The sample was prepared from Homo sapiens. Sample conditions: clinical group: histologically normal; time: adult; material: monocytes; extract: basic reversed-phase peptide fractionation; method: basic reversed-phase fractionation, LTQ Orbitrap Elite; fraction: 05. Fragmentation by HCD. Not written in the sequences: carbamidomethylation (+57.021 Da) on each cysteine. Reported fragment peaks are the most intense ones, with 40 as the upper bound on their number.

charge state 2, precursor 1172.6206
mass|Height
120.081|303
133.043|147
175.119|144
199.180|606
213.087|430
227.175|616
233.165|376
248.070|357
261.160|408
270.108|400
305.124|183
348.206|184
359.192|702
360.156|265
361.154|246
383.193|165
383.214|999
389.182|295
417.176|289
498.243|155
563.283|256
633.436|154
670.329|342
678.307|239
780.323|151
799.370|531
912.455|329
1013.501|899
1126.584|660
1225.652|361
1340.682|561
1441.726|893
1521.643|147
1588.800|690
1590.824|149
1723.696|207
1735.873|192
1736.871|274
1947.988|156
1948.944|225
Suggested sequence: LLLGPDFFTDVITIETADHAR (fairly high)
Modified residues: none
Formula: C107H166N26O33
Mass error: +6.6 ppm
Share of listed intensity explained: 69%
Bonds covered: 14 of 20
Neutral mass: 2343.227 Da
Residues the ladder does not order: L3-D6, T16-A17, H19-A20
Assignments:
immonium F	120.08
y1	175.12
a2	199.18
internal-PD	213.09
b2	227.18
internal-GPD	270.11
internal-PDF	360.16
internal-LGPD	383.19
y3	383.21
internal-GPDF	417.18
y4	498.24
y6	670.33
y7	799.37
y8	912.46
y9	1013.50
y10	1126.58
y11	1225.65
y12	1340.68
y13	1441.73
y14	1588.80
y15	1735.87
y15 M+1	1736.87